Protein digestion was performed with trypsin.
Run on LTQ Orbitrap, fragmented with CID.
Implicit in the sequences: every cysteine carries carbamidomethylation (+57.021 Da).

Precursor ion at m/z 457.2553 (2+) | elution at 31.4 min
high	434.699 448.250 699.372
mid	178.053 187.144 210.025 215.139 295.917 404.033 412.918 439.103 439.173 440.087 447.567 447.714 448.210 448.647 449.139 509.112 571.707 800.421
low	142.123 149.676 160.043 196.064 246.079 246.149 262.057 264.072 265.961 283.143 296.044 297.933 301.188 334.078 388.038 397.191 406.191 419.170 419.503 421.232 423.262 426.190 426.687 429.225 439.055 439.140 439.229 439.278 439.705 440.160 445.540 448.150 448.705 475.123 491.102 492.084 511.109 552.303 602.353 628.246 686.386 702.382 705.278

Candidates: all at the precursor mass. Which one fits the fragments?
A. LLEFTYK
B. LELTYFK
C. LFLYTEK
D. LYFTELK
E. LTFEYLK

Option E, LTFEYLK. Count of matched b and y ions: 1 for A, 1 for B, 1 for C, 1 for D and 5 for E.

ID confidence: 90%
Peak labels:
a2 187.144
b2 215.139
y3 423.262
precursor-18^2 448.250
y4 552.303
y5 699.372
y6 800.421